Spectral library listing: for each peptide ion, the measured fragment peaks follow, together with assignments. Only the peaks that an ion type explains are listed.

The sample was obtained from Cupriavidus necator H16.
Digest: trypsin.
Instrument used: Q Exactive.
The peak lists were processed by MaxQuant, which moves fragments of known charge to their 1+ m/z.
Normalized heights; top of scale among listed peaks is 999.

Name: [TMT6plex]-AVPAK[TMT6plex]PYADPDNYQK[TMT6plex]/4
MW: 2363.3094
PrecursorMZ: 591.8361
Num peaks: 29
101.072 84 Q immonium
136.077 614 Y immonium
185.093 69 internal-DP-CO
213.088 127 internal-DP
230.172 880 intact tag
233.130 74 internal-PY-CO
261.125 53 internal-PY
273.214 98 a1+
301.209 252 b1+
327.131 75 internal-PDN
372.283 77 a2+
376.278 902 y1+
400.278 332 b2+
447.190 106 internal-PYAD
487.309 189 y2-NH3+
490.196 45 internal-PDNY
504.337 444 y2+
526.358 80 internal-PAK[TMT6plex]
667.400 107 y3+
781.438 60 y4+
897.634 146 a5+
925.628 942 b5+
976.502 50 y6-NH3+
1157.749 109 a7+
1185.746 201 b7+
1256.781 149 b8+
1371.808 999 b9+
1583.890 204 b11+
1697.932 135 b12+
Est. probability: 99%

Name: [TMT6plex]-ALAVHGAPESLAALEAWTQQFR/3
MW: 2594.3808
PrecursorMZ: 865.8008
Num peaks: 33
101.072 107 Q immonium
110.072 894 H immonium
120.082 248 F immonium
158.093 110 y1-NH3+
159.093 169 W immonium
169.098 109 internal-AP
175.120 526 y1+
199.108 90 internal-PE-CO
227.104 220 internal-PE
230.172 682 intact tag
296.126 136 internal-PES-H2O
314.136 210 internal-PES
414.294 130 b2+
485.332 456 b3+
584.399 787 b4+
679.355 107 y5+
721.460 625 b5+
778.481 999 b6+
821.522 174 a7+
849.518 961 b7+
936.470 294 y7+
1065.516 326 y8+
1075.613 222 b9+
1144.638 416 b10-H2O+
1162.646 359 b10+
1178.599 219 y9+
1247.731 131 a11+
1249.634 343 y10+
1257.723 337 b11-H2O+
1275.734 185 b11+
1320.675 302 y11+
1346.772 324 b12+
1417.801 175 b13+
Est. probability: 98%

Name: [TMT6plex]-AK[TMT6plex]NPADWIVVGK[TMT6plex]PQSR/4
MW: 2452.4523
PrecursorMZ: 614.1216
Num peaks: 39
112.088 15 R-NH3 immonium
159.092 68 W immonium
175.120 52 y1+
226.120 18 internal-PQ
230.171 154 intact tag
273.213 14 a1+
284.126 20 internal-PAD
301.209 17 b1+
302.115 14 internal-DW
415.288 17 internal-GK[TMT6plex]
470.238 17 y4-NH3+
487.264 50 y4+
514.356 13 internal-VGK[TMT6plex]
630.473 26 a2+
658.467 28 b2+
744.516 46 a3+
772.511 132 b3+
869.564 16 b4+
884.516 15 y6-NH3+
898.502 29 y14++
901.545 66 y6+
912.605 38 a5+
940.601 49 b5+
983.585 12 y7-NH3+
1000.612 70 y7+
1055.628 390 b6+
1099.681 103 y8+
1212.764 34 y9+
1213.709 19 a7+
1241.706 124 b7+
1326.797 16 a8+
1354.790 71 b8+
1398.844 105 y10+
1453.859 43 b9+
1513.866 40 y11+
1681.959 38 y13+
1967.204 32 b12+
2153.261 15 y15+
2453.462 999 parent+
Est. probability: 99%

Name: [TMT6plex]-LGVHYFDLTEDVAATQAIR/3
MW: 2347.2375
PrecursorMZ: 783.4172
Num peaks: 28
101.072 62 Q immonium
110.072 591 H immonium
120.082 248 F immonium
136.076 491 Y immonium
158.093 105 y1-NH3+
175.120 298 y1+
185.130 64 internal-AI
230.171 666 intact tag
288.206 68 y2+
400.277 95 b2+
471.353 76 a3+
499.346 453 b3+
588.347 63 y5+
608.411 178 a4+
636.406 922 b4+
659.384 144 y6+
730.424 242 y7+
799.471 310 b5+
829.494 179 y8+
944.520 195 y9+
946.541 69 b6+
1061.567 999 b7+
1073.562 142 y10+
1174.606 213 y11+
1257.689 92 b9-H2O+
1287.693 64 y12+
1402.722 71 y13+
1519.762 150 b11+
Est. probability: 99%